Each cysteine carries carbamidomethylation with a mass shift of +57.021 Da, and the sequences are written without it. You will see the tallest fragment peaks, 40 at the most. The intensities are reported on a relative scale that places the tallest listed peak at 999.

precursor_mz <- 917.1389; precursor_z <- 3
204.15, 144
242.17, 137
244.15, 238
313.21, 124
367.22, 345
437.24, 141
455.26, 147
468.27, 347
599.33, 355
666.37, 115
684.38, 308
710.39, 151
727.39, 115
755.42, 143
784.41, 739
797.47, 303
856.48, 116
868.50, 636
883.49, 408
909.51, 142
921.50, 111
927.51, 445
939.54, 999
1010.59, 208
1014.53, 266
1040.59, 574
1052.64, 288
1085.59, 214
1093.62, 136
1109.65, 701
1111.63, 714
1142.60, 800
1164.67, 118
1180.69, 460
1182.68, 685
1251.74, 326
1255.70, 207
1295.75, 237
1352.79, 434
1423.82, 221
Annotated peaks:
204.15 y2
367.22 y3
468.27 y4
727.39 y6
784.41 y7
883.49 y8
1014.53 y9
1085.59 y10
1142.60 y11
1255.70 y12
244.15 b3
455.26 b6
856.48 b11
927.51 b12
1040.59 b13
1111.63 b14
1182.68 b15
1295.75 b16
1352.79 b17
1423.82 b18
868.50 b22^2+
710.39 y6-NH3
437.24 b6-H2O
909.51 b12-H2O
1093.62 b14-H2O
1164.67 b15-H2O
313.21 a4
599.33 y5 or b8
Candidate sequences:
  TAAPGGGSVSAAIAALGAALGAMVGQMTYGK	very high
Modifications: none
Theoretical neutral mass: 2748.3939 Da
Precursor mass error: +0.4 ppm
Bonds covered: 20 of 30
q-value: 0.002
Source protein: Formimidoyltransferase-cyclodeaminase (FTCD, A0A671YZ77)
Residues: 350-380
Organism: Sparus aurata
Precursor neutral mass: 2748.395 Da

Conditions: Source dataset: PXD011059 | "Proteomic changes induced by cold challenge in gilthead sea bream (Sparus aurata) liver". The sample material stems from Sparus aurata. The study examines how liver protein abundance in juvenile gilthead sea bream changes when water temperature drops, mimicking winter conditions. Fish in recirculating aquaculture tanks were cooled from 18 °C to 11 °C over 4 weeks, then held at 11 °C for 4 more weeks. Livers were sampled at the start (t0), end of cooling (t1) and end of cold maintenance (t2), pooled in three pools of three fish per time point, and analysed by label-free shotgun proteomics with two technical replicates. Sample conditions: material: liver (pool of three fish); time: t2 (end of 4-week cold maintenance at 11 °C); medium: experimental feed formulation; setting: recirculating aquaculture system tanks; extract: urea/thiourea/CHAPS protein extract, filter-aided tryptic digest. Digestion enzyme: trypsin. The mass spectrometer was Q-Tof Ultima. Low-resolution MS/MS; allow 0.5 m/z on fragment masses.